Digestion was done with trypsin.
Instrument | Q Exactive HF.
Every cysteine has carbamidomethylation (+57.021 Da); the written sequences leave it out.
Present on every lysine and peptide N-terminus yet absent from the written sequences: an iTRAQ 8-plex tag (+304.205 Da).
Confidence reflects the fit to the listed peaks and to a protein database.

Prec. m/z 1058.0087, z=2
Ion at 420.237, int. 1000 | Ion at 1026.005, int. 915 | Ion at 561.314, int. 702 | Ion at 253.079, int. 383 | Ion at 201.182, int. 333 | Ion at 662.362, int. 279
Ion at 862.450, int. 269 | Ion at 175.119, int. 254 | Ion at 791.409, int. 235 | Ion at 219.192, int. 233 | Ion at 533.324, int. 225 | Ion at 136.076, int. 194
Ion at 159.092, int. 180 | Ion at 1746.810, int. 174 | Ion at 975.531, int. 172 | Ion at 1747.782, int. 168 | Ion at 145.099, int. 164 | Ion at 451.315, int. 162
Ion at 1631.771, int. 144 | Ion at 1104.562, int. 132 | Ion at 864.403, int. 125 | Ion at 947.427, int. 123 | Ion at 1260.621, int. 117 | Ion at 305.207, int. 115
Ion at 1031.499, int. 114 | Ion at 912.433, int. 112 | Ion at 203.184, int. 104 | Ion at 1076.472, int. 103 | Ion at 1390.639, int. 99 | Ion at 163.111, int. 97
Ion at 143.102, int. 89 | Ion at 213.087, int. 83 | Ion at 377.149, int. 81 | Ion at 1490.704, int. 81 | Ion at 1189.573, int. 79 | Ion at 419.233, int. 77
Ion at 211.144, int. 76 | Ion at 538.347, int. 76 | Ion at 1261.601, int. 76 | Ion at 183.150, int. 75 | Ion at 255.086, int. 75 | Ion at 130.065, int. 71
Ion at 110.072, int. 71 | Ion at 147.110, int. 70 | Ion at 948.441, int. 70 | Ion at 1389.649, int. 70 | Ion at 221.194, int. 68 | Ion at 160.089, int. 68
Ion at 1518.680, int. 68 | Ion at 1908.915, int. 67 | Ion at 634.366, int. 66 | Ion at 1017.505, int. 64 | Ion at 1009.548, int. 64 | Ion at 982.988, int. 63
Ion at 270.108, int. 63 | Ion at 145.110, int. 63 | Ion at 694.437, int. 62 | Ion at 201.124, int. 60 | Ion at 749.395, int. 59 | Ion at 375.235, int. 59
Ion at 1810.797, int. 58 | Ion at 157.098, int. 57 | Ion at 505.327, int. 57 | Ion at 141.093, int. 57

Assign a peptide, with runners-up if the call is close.
DLEEALEM(+15.99)GMDWSLR 0.95

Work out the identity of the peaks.
175.119 (y1) | 375.235 (y3) | 561.314 (y4) | 864.403 (y7) | 420.237 (b1) | 533.324 (b2) | 662.362 (b3) | 791.409 (b4) | 862.450 (b5) | 975.531 (b6) | 1189.573 (y10-CH4SO) | 1389.649 (y12-CH4SO) | 1518.680 (y13-CH4SO) | 1631.771 (y14-CH4SO) | 1490.704 (b11-CH4SO) | 505.327 (a2) | 634.366 (a3) | 1026.005 (parent-CH4SO 2+) | 159.092 (imm. W)

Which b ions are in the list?
b1, b2, b3, b4, b5 and b6.

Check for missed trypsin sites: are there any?
Zero.

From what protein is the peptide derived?
3'-phosphate/5'-hydroxy nucleic acid ligase (C7M84_021181, A0A3R7LWG6), residues 122 to 136; the same sequence is also encoded elsewhere (other genes: 1).

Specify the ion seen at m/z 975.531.
m/z 975.531 represents b6, namely the first 6 residues (DLEEAL), charge 1+.